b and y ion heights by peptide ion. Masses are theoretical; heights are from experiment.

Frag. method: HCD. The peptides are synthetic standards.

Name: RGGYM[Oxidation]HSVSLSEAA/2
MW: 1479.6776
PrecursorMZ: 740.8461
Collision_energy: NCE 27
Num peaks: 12
161.09 10 y2
403.17 12 b7^2
452.71 20 b8^2
496.22 33 b9^2
552.77 30 b10^2
596.28 32 b11^2
660.80 89 b12^2
696.32 100 b13^2
805.34 10 b7
904.41 28 b8
991.44 11 b9
1104.53 11 b10

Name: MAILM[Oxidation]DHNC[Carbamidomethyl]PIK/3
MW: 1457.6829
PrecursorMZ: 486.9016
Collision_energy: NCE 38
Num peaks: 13
147.11 100 y1
203.08 56 b2
260.20 23 y2
357.25 47 y3
384.69 23 y6^2
442.21 7 y7^2
515.73 37 y8^2
517.28 37 y4
572.27 43 y9^2
631.32 45 y5
768.38 56 y6
883.41 63 y7
1030.44 24 y8

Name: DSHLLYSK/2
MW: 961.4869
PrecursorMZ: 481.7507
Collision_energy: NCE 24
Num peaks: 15
147.11 15 y1
203.07 5 b2
234.14 20 y2
340.13 27 b3
380.72 100 y6^2
397.21 19 y3
408.70 1 b7^2
424.24 48 y7^2
453.21 26 b4
510.29 30 y4
566.29 24 b5
623.38 43 y5
729.36 15 b6
760.44 13 y6
816.39 9 b7

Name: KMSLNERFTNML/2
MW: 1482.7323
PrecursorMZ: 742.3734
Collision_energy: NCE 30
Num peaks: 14
132.10 13 y1
260.14 19 b2
263.14 18 y2
347.17 8 b3
554.28 13 b9^2
611.31 73 b10^2
676.83 52 b11^2
781.40 19 y6
910.45 14 y7
1024.49 37 y8
1137.57 19 y9
1221.60 12 b10
1224.60 100 y10
1355.64 55 y11

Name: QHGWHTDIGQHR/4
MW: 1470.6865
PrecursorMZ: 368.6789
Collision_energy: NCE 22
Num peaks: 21
156.59 26 y2^2
175.12 28 y1
220.62 4 y3^2
249.13 16 y4^2
305.67 100 y5^2
312.18 85 y2
321.83 28 y8^3
323.65 3 b5^2
363.19 24 y6^2
402.86 58 y10^3
413.71 53 y7^2
431.68 12 b7^2
433.20 7 b11^3
440.24 26 y3
448.55 29 y11^3
482.24 24 y8^2
497.26 59 y4
509.23 3 b4
516.74 24 b9^2
610.34 12 y5
725.37 8 y6